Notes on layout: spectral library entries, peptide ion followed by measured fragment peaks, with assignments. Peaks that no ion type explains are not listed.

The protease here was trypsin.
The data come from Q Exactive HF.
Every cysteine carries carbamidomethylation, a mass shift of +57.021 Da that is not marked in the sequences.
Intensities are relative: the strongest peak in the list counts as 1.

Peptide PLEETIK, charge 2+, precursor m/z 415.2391
Mz 70.066 | intensity 1.000 | ann imm(P); Mz 86.097 | intensity 0.293 | ann imm(L/I); Mz 183.150 | intensity 0.242 | ann a2+; Mz 147.113 | intensity 0.156 | ann y1+; Mz 130.087 | intensity 0.118 | ann y1-NH3+;
Mz 129.103 | intensity 0.117 | ann y1-H2O+; Mz 84.081 | intensity 0.103 | ann imm(K-NH3); Mz 732.415 | intensity 0.097 | ann y6+; Mz 619.331 | intensity 0.082 | ann y5+; Mz 211.145 | intensity 0.068 | ann b2+;
Mz 260.197 | intensity 0.057 | ann y2+; Mz 243.134 | intensity 0.049 | ann int(LE); Mz 342.130 | intensity 0.048 | ann int(EET-H2O); Mz 361.245 | intensity 0.040 | ann y3+; Mz 360.141 | intensity 0.040 | ann int(EET);
Mz 340.187 | intensity 0.035 | ann b3+; Mz 473.224 | intensity 0.030 | ann int(LEET); Mz 74.061 | intensity 0.029 | ann imm(T); Mz 490.288 | intensity 0.027 | ann y4+; Mz 552.269 | intensity 0.026 | ann b5-H2O+;
Mz 215.140 | intensity 0.023 | ann int(TI); Mz 469.230 | intensity 0.021 | ann b4+; Mz 601.319 | intensity 0.021 | ann y5-H2O+; Mz 259.093 | intensity 0.020 | ann int(EE); Mz 187.144 | intensity 0.017 | ann int(TI-CO);
Mz 570.280 | intensity 0.015 | ann b5+; Mz 372.177 | intensity 0.014 | ann int(LEE); Mz 102.055 | intensity 0.013 | ann imm(E); Mz 472.279 | intensity 0.013 | ann y4-H2O+; Mz 231.098 | intensity 0.012 | ann int(ET);
Mz 213.087 | intensity 0.012 | ann int(ET-H2O)
Conf.: near certain

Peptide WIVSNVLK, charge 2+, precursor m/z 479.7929
Mz 86.097 | intensity 1.000 | ann imm(L/I); Mz 272.176 | intensity 0.985 | ann a2+; Mz 159.092 | intensity 0.949 | ann imm(W); Mz 659.411 | intensity 0.538 | ann y6+; Mz 72.082 | intensity 0.506 | ann imm(V);
Mz 301.151 | intensity 0.479 | ann int(VSN); Mz 147.113 | intensity 0.269 | ann y1+; Mz 772.494 | intensity 0.240 | ann y7+; Mz 129.103 | intensity 0.227 | ann y1-H2O+; Mz 560.342 | intensity 0.225 | ann y5+;
Mz 260.197 | intensity 0.224 | ann y2+; Mz 400.218 | intensity 0.214 | ann int(VSNV); Mz 84.082 | intensity 0.205 | ann imm(K-NH3); Mz 87.056 | intensity 0.187 | ann imm(N); Mz 283.143 | intensity 0.178 | ann int(VSN-H2O);
Mz 414.236 | intensity 0.138 | ann int(IVSN); Mz 130.087 | intensity 0.131 | ann y1-NH3+; Mz 300.170 | intensity 0.114 | ann b2+; Mz 202.082 | intensity 0.099 | ann int(SN); Mz 359.267 | intensity 0.078 | ann y3+;
Mz 473.309 | intensity 0.067 | ann y4+; Mz 187.108 | intensity 0.065 | ann int(VS); Mz 213.161 | intensity 0.063 | ann int(IV); Mz 185.166 | intensity 0.051 | ann int(IV-CO); Mz 186.125 | intensity 0.050 | ann int(NV-CO);
Mz 214.119 | intensity 0.039 | ann int(NV); Mz 471.277 | intensity 0.038 | ann precursor-NH3++; Mz 583.285 | intensity 0.034 | ann b5-NH3+; Mz 242.187 | intensity 0.032 | ann y2-H2O+; Mz 682.359 | intensity 0.028 | ann b6-NH3+;
Mz 159.113 | intensity 0.023 | ann int(VS-CO); Mz 641.396 | intensity 0.020 | ann y6-H2O+; Mz 169.097 | intensity 0.019 | ann int(VS-H2O)
Conf.: near certain

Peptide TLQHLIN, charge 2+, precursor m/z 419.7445
Mz 86.097 | intensity 1.000 | ann imm(L/I); Mz 187.144 | intensity 0.819 | ann a2+; Mz 133.061 | intensity 0.638 | ann y1+; Mz 74.061 | intensity 0.240 | ann a1+; Mz 101.072 | intensity 0.178 | ann imm(Q);
Mz 110.072 | intensity 0.177 | ann imm(H); Mz 379.210 | intensity 0.152 | ann int(LQH); Mz 84.045 | intensity 0.135 | ann imm(Q-NH3); Mz 87.056 | intensity 0.133 | ann imm(N); Mz 480.257 | intensity 0.130 | ann b4+;
Mz 266.125 | intensity 0.110 | ann int(QH); Mz 593.342 | intensity 0.108 | ann b5+; Mz 215.140 | intensity 0.078 | ann b2+; Mz 251.150 | intensity 0.072 | ann int(HL); Mz 492.295 | intensity 0.060 | ann int(LQHL);
Mz 565.346 | intensity 0.055 | ann a5+; Mz 452.262 | intensity 0.041 | ann a4+; Mz 223.155 | intensity 0.036 | ann int(HL-CO); Mz 199.181 | intensity 0.030 | ann int(LI-CO); Mz 227.176 | intensity 0.029 | ann int(LI);
Mz 607.326 | intensity 0.029 | ann y5-NH3+; Mz 343.197 | intensity 0.025 | ann b3+; Mz 197.128 | intensity 0.025 | ann b2-H2O+; Mz 624.351 | intensity 0.021 | ann y5+; Mz 246.145 | intensity 0.021 | ann y2+;
Mz 575.333 | intensity 0.020 | ann b5-H2O+; Mz 462.252 | intensity 0.018 | ann b4-H2O+; Mz 116.034 | intensity 0.018 | ann y1-NH3+; Mz 229.119 | intensity 0.018 | ann y2-NH3+; Mz 364.238 | intensity 0.018 | ann int(HLI);
Mz 240.631 | intensity 0.017 | ann b4++
Conf.: very likely